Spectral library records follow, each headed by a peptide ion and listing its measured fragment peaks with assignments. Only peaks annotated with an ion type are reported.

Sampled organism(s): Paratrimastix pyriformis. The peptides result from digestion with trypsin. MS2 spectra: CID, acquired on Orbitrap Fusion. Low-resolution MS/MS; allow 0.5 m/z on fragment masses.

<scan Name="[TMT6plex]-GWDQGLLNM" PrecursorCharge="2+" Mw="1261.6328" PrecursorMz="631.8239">
<masses>247.12 264.18 360.26 377.18 490.47 547.21 588.27 622.99 675.34 716.44 717.50 772.51 773.43 886.51 999.66 1113.75</masses>
<heights>6 39 7 27 8 7 13 76 6 20 5 4 10 97 100 7</heights>
<assignment>"y2-NH3" "y2" "y3-NH3" "y3" "y4" "y5" "b3" "prec-H2O²⁺" "y6" "b4" "b4 iso1" "y7-H2O" "b5" "b6" "b7" "b8"</assignment>
</scan>
Match probability: 99%

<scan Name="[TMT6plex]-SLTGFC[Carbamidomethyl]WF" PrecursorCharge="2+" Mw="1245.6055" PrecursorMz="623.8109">
<masses>335.21 352.19 430.31 431.20 512.25 513.21 531.31 588.38 614.77 659.26 660.44 716.22 735.41 817.34 895.51 1081.57 1082.49</masses>
<heights>22 35 17 2 38 2 6 4 31 3 1 5 58 11 100 17 1</heights>
<assignment>"y2-NH3" "y2" "b2" "b2 iso1" "y3" "y3 iso1" "b3" "b4" "prec-H2O²⁺" "y4" "y4 iso1" "y5" "b5" "y6" "b6" "b7" "b7 iso1"</assignment>
</scan>
Match probability: 99%

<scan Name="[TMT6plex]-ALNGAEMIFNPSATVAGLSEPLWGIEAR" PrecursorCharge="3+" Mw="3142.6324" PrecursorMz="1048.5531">
<masses>375.17 545.31 546.34 656.54 731.42 785.50 824.06 864.64 873.73 900.07 909.07 916.39 927.80 928.64 941.57 942.60 994.49 1028.61 1029.49 1070.71 1071.80 1157.70 1158.63 1176.82 1177.78 1207.26 1290.84 1291.79 1327.86 1398.86 1399.87 1545.99 1745.98</masses>
<heights>14 24 9 5 9 12 8 85 11 7 29 9 6 7 100 45 60 10 25 49 18 44 26 26 19 6 46 31 22 21 15 7 5</heights>
<assignment>"y3" "y5" "y5 iso1" "b5" "y6" "b6" "b14²⁺" "b15-H2O²⁺" "b15²⁺" "b16-H2O²⁺" "b16²⁺" "b7" "y18²⁺" "b17-H2O²⁺" "y8" "y8 iso1" "b18²⁺" "b19-H2O²⁺" "b8" "y9" "y9 iso1" "y10" "y10 iso1" "b9" "b9 iso1" "b22²⁺" "b10" "b10 iso1" "y12" "y13" "y13 iso1" "b13" "b15"</assignment>
</scan>
Match probability: 99%

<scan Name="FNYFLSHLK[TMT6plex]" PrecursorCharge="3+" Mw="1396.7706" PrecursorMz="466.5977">
<masses>262.18 313.84 357.31 376.32 413.83 425.30 460.77 487.44 489.36 568.93 626.03</masses>
<heights>19 3 14 4 31 5 8 33 3 100 18</heights>
<assignment>"b2" "y3²⁺" "y4²⁺" "y1" "y5²⁺" "b3" "prec-H2O³⁺" "y6²⁺" "y2" "y7²⁺" "y8²⁺"</assignment>
</scan>
Match probability: 99%

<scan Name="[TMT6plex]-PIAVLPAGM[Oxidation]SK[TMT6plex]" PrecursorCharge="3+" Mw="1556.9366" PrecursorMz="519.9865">
<masses>376.31 409.36 418.33 463.15 464.24 474.98 511.23 512.35 514.04 591.90 610.42 723.45 724.48 835.46 891.66</masses>
<heights>14 21 100 14 2 21 23 5 15 11 21 64 11 5 7</heights>
<assignment>"y1" "y6-H2O²⁺" "y6²⁺" "y2" "y2 iso1" "y7²⁺ or b8²⁺" "b3" "b3 iso1" "prec-H2O³⁺" "b10²⁺" "y3 or b4" "b5" "b5 iso1" "y6" "b7"</assignment>
</scan>
Match probability: 99%